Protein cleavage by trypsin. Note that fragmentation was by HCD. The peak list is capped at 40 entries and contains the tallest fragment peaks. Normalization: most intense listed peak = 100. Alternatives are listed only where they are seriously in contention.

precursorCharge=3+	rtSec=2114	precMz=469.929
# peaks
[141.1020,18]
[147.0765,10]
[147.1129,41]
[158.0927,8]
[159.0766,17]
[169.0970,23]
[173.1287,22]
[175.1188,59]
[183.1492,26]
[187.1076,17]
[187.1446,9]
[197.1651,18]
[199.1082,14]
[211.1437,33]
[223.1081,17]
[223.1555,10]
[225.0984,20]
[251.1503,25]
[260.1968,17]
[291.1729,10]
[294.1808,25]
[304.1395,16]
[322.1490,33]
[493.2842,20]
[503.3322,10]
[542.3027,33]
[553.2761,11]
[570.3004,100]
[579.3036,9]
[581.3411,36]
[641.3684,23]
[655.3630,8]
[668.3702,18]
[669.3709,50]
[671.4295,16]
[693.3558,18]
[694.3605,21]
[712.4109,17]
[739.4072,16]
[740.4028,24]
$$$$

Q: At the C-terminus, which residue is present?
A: K (lysine).

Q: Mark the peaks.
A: 570.3004 (b5) | 669.3709 (b6) | 147.1129 (y1) | 581.3411 (y5) | 322.1490 (int PSH) | 542.3027 (a5) | 740.4028 (b7) | 641.3684 (a6) | 668.3702 (y6) | 712.4109 (a7) | 260.1968 (y2) | 739.4072 (y7) | 304.1395 (int PSH-H2O) | 553.2761 (b5-NH3) | 291.1729 (y5²⁺)

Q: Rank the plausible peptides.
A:
  NLRGEVASPSHIK (very high, 99%)

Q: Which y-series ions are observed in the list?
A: y1, y2, y5, y6 and y7.